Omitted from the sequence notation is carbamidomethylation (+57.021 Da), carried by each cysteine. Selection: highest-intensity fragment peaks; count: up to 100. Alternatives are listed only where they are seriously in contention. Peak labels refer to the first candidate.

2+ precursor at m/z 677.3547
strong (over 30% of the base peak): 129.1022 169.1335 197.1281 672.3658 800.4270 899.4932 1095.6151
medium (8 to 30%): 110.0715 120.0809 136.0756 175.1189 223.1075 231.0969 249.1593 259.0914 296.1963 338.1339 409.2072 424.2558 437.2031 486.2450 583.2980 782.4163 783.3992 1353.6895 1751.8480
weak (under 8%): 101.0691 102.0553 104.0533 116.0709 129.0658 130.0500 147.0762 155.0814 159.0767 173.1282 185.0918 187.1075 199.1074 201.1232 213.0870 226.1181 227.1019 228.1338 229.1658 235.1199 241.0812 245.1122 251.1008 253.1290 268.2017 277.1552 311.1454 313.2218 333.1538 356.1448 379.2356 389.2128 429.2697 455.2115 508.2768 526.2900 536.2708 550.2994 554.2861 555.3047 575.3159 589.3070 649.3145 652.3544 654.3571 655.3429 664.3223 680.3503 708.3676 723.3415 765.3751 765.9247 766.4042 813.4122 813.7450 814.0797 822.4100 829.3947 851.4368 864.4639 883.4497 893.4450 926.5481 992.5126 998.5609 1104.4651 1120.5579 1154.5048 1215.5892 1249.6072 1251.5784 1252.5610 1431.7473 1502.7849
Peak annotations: a1 (102.06), internal PV-CO (169.13), y1 (175.12), internal PS (185.09), internal SV (187.11), internal PV (197.13), internal EP-CO (199.11), internal QP (226.12), internal EP (227.10), internal VQ (228.13), a2 (231.10), b2-H2O (241.08), b2 (259.09), internal PVV (296.20), b3-H2O (338.13), b3 (356.14), y3 (389.21), internal PVVQ (424.26), b4-H2O (437.20), b4 (455.21), a5 (526.29), b5-H2O (536.27), b5 (554.29), y5 (575.32), y6-H2O (654.36), y6-NH3 (655.34), b6-H2O (664.32), y6 (672.37), y7-H2O (782.42), y7-NH3 (783.40), y7 (800.43), y8 (899.49), y9 (998.56), y10 (1095.62)
Call: EEPVVQPSVVDR
Probability: 99%
Also possible: nothing close
PTMs: none
Precursor error: +0.9 ppm
Explained intensity: 61%
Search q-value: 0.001
Protein match: Perilipin-3 (Plin3, Q9DBG5)
Organism: Mus musculus
Neutral mass: 1352.695 Da
Order not shown by the fragments: S8-V9, V10-D11

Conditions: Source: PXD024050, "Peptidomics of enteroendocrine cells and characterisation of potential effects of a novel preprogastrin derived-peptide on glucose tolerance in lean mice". Species: Mus musculus. FACS-sorted cells or tissue homogenised in 6 M guanidine HCl, 80% acetonitrile precipitation, HLB µElution SPE, reduction and alkylation; nano-flow LC-MS/MS on Q Exactive Plus, data-dependent acquisition, PEAKS identification. Protease: none.